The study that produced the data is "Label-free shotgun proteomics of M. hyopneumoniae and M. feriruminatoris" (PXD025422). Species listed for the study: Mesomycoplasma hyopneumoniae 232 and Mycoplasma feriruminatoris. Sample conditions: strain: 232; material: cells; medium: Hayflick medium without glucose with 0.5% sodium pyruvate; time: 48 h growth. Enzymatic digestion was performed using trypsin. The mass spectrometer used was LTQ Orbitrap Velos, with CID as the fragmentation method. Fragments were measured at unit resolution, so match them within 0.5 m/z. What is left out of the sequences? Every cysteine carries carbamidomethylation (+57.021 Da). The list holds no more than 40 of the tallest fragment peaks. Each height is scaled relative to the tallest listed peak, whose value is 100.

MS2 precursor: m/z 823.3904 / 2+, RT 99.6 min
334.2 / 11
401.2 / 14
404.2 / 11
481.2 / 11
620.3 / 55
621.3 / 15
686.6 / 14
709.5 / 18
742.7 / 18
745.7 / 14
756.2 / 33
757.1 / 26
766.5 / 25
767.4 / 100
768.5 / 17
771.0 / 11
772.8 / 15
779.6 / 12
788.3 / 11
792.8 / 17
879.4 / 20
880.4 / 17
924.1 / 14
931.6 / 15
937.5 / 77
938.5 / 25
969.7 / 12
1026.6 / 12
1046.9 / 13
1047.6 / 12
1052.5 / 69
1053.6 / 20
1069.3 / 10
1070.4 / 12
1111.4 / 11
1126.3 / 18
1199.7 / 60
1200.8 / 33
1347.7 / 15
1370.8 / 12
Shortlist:
1) IDAFFN[Deamidated]GLFSEQEK | almost certain, 98%
Elemental formula: C76H108N16O25
Calculated monoisotopic mass: 1644.7672 Da
Share of listed intensity explained: 61%
Cleavages seen: 8 of 13
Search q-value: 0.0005
Protein's organism: Mesomycoplasma hyopneumoniae
Neutral mass: 1644.766 Da
Stretches of unproven order: I1-F4, S10-E11, E13-K14
Peak annotations:
334.2 / 11 none
401.2 / 14 none
404.2 / 11 y3
481.2 / 11 none
620.3 / 55 y5
621.3 / 15 y5 isotope
686.6 / 14 none
709.5 / 18 b6 or y12^2+
742.7 / 18 none
745.7 / 14 none
756.2 / 33 none
757.1 / 26 none
766.5 / 25 b7
767.4 / 100 y6
768.5 / 17 y6 isotope
771.0 / 11 none
772.8 / 15 none
779.6 / 12 none
788.3 / 11 none
792.8 / 17 none
879.4 / 20 b8
880.4 / 17 none
924.1 / 14 none
931.6 / 15 none
937.5 / 77 y8
938.5 / 25 y8 isotope
969.7 / 12 none
1026.6 / 12 b9
1046.9 / 13 none
1047.6 / 12 none
1052.5 / 69 y9
1053.6 / 20 y9 isotope
1069.3 / 10 none
1070.4 / 12 none
1111.4 / 11 none
1126.3 / 18 none
1199.7 / 60 y10
1200.8 / 33 y10 isotope
1347.7 / 15 none
1370.8 / 12 b12